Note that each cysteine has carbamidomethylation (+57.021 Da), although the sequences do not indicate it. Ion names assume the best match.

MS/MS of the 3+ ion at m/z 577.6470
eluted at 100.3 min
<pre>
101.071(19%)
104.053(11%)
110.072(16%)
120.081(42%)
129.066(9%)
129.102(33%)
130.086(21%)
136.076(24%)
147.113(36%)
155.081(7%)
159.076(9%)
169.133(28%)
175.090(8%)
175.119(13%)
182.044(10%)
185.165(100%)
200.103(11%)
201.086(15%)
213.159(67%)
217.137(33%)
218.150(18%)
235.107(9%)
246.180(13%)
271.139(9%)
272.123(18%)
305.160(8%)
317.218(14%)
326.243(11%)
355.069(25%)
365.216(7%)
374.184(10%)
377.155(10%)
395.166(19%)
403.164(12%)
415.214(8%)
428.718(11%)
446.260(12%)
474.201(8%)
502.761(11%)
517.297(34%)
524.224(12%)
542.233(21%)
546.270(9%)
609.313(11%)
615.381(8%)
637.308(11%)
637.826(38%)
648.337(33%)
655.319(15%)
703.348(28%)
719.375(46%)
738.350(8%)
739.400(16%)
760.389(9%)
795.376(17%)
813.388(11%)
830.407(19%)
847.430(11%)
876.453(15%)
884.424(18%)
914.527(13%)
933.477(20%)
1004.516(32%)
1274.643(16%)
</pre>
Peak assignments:
y1	147.113
y2	218.150
y3	365.216
y7	739.400
y8	876.453
y9	933.477
y10	1004.516
y10(2+)	502.761
y13(2+)	609.313
y14	1274.643
y14(2+)	637.826
y15(2+)	703.348
b2	213.159
b3	326.243
y1-H2O	129.102
y1-NH3	130.086
a2	185.165
internal-AG-CO	101.071
internal-AG	129.066
internal-GGGV	271.139
M immonium	104.053
H immonium	110.072
F immonium	120.081
Suggested sequence: LVIMGGGVAGHTTATFAK (0.99)
Modifications: none; Chemical formula: C77H127N21O22S; Matched intensity: 48%; Bond coverage: 11 of 17; Observed mass: 1729.919 Da; Residues whose order the peaks leave open: L1-V2, G6-V8, T12-T15
Apparently also in the isolation window: EQHFITGAQAMAEAVK, charge 3, m/z 577.62; its peaks: y2 246.180, y3 317.218, b3 395.166, y4 446.260, y5 517.297, b4 542.233, y6 648.337, b5 655.319, y7 719.375, b7 813.388, y8 847.430, b8 884.424

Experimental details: Sample conditions: organism: microbial mat metagenome (Epsilon- and Gammaproteobacteria); material: filamentous microbial biofilm; setting: shallow-water marine gas vent, about 3 m depth; extract: total protein, Laemmli buffer and urea, in-gel trypsin digest; method: label-free nanoLC-MS/MS, C18, Q Exactive HF, data-dependent acquisition. Digested with trypsin.